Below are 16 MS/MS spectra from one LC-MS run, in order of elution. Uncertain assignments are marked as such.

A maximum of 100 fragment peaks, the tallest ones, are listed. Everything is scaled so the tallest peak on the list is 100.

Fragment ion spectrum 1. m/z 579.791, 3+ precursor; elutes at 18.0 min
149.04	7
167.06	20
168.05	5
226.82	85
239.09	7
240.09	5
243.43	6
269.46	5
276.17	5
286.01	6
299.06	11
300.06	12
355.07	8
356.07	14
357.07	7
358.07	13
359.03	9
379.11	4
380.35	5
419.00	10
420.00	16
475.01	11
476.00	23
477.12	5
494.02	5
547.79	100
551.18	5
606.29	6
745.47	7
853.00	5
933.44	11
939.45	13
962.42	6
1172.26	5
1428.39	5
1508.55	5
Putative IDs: no confident match

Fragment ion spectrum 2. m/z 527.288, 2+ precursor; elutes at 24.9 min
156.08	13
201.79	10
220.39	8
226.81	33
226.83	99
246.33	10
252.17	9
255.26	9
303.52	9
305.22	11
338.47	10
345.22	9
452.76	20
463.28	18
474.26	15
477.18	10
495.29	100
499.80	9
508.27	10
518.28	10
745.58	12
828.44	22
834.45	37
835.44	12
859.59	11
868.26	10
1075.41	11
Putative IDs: unknown

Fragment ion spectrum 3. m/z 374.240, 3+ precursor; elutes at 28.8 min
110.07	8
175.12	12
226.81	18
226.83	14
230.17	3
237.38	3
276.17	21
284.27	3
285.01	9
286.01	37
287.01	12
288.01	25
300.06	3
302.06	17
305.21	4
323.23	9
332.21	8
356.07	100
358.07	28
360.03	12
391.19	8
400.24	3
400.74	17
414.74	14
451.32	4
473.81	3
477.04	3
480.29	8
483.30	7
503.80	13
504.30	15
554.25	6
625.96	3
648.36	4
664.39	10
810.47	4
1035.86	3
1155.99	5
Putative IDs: unknown

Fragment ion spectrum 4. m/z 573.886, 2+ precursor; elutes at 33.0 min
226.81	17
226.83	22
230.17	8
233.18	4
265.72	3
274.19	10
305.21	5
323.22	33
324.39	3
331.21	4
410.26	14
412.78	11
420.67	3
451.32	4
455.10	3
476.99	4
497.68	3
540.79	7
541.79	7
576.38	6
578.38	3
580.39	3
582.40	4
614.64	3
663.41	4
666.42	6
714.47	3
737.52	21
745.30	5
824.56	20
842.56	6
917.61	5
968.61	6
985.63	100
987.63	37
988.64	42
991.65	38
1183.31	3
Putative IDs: no reliable match

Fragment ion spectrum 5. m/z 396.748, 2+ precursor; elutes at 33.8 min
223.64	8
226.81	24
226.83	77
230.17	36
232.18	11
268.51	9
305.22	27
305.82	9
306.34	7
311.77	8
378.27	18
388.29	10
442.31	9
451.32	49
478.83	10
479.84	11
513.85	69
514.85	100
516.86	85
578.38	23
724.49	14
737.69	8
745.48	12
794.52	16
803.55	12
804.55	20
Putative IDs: unknown

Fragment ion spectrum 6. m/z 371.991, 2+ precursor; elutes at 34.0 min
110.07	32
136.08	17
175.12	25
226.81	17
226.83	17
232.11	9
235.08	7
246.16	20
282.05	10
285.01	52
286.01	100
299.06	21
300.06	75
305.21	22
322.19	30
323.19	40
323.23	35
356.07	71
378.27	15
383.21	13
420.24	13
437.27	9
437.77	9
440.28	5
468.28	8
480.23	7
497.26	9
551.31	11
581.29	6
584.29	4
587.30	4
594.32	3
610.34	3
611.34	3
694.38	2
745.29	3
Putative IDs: no confident match

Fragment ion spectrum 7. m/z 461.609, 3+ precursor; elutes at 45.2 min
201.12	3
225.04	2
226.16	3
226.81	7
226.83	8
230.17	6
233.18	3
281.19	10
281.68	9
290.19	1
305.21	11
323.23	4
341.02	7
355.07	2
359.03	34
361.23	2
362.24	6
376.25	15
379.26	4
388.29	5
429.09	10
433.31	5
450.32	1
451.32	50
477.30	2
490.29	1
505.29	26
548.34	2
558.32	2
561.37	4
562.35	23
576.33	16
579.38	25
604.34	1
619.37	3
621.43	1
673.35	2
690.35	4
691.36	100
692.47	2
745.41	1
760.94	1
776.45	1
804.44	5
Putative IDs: {"(+304.21)-AEADIQK(+304.21)": "medium, 80%"}
Fragment ions: 691.36 b4, 451.32 y1, 505.29 b2, 579.38 y2, 562.35 y2-NH3, 576.33 b3, 376.25 b1, 305.21 whole tag, 281.68 y2-NH3(2+), 804.44 b5, 433.31 y1-H2O, 561.37 y2-H2O, 226.16 y1(2+), 673.35 b4-H2O, 548.34 a3, 477.30 a2, 558.32 b3-H2O, 692.47 y3, 290.19 y2(2+), 776.45 a5

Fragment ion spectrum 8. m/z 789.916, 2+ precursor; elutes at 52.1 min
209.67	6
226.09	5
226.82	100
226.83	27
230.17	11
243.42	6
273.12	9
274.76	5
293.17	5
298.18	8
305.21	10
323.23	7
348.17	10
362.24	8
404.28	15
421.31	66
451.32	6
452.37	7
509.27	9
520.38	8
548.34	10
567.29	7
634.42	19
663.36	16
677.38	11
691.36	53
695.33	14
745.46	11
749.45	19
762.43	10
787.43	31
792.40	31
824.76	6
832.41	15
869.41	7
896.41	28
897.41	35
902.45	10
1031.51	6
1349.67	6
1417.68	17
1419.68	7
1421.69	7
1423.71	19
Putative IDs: none found

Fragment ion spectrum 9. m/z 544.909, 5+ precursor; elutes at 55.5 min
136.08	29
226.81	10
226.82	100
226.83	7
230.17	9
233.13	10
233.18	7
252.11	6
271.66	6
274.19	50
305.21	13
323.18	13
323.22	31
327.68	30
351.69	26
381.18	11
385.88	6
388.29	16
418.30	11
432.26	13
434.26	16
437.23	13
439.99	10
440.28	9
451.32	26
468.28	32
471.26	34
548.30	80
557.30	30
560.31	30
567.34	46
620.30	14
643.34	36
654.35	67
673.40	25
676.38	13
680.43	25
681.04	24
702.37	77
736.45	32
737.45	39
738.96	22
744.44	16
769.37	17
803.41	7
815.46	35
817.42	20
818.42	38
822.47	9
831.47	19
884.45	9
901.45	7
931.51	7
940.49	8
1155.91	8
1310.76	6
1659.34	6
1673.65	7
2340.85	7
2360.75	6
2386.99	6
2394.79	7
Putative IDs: no reliable match
Part of the spectrum fits: (+304.21)-ENPGIYPPADVR [z=3] - 274.19 y2, 548.30 b2, 557.30 y5, 654.35 y6, 702.37 b4, 815.46 b5, 817.42 y7

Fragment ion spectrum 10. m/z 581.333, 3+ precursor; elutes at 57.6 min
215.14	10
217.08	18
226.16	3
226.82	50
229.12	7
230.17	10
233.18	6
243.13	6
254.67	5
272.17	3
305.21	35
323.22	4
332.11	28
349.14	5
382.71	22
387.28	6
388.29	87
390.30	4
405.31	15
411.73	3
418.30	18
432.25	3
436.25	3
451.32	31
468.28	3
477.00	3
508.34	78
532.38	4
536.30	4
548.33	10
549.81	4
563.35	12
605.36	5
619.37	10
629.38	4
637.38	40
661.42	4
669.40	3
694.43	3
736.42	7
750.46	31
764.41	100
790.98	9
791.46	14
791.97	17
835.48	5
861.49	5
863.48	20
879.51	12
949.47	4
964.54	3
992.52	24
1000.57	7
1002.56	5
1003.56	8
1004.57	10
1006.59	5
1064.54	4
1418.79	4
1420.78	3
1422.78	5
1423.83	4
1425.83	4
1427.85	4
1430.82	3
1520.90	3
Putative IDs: unassigned

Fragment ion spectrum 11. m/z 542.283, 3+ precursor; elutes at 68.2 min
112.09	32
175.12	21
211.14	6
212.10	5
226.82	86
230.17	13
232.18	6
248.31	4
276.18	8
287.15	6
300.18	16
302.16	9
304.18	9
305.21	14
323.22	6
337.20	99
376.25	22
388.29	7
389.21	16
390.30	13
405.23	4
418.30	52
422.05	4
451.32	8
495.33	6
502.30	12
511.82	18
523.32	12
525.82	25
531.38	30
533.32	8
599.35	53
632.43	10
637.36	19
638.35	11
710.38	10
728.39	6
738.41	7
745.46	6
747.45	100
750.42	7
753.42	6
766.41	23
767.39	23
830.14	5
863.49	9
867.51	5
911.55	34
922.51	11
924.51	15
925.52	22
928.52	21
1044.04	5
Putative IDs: no confident match

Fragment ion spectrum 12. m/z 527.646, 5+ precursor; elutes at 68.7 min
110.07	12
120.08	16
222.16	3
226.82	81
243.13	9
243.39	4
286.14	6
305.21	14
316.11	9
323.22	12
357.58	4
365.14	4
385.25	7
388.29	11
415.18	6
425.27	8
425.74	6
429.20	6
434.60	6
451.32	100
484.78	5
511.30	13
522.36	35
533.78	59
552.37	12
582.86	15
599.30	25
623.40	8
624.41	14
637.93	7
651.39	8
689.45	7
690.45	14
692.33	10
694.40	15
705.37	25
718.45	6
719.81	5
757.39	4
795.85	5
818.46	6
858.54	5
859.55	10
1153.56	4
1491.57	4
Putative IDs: no confident match

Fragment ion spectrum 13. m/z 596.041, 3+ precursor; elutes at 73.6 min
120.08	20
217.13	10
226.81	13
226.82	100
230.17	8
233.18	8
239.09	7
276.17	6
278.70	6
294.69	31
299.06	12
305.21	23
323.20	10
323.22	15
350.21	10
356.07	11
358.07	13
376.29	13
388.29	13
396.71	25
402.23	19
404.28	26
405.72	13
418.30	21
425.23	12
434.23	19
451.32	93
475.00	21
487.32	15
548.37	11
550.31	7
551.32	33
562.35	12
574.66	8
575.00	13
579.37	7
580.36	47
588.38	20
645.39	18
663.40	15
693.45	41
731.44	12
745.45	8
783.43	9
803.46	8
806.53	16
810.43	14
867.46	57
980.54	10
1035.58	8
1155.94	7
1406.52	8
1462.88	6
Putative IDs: no peptide assigned

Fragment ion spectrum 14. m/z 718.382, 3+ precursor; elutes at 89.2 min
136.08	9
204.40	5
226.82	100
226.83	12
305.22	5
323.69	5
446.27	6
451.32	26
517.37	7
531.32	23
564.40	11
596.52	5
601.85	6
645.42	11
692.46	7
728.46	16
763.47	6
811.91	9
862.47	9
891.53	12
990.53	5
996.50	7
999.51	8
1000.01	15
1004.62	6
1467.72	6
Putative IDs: no peptide assigned

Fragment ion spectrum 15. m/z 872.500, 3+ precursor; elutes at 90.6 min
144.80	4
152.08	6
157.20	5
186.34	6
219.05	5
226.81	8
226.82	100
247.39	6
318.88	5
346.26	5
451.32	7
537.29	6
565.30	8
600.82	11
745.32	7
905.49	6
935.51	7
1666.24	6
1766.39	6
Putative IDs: unidentified

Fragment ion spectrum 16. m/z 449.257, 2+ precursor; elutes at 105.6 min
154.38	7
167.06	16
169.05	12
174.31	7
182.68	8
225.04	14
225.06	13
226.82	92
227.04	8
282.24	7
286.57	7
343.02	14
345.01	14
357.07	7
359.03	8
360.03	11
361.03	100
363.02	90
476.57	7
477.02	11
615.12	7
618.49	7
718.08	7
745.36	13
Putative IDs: no reliable match

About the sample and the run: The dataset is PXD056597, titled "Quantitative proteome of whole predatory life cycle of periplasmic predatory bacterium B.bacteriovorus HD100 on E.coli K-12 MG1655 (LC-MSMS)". The biological material was derived from Bdellovibrio bacteriovorus HD100. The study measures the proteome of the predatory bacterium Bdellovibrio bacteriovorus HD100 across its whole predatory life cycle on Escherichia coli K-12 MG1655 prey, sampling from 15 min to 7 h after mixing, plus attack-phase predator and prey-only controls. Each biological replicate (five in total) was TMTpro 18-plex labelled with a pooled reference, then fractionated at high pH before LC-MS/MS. Cell pellets boiled in SDS/DTT, SP3 cleanup, trypsin digestion, TMTpro 18-plex labelling with pooled reference, high-pH reversed-phase prefractionation into 9 pools, nano-LC C18 DDA on Orbitrap with HCD. Sample details: strain: HD100 and K-12 MG1655; material: cell pellet; genotype: wild type; medium: Ca/HEPES buffer. The sample was digested using trypsin. MS/MS acquired on Orbitrap Fusion Lumos.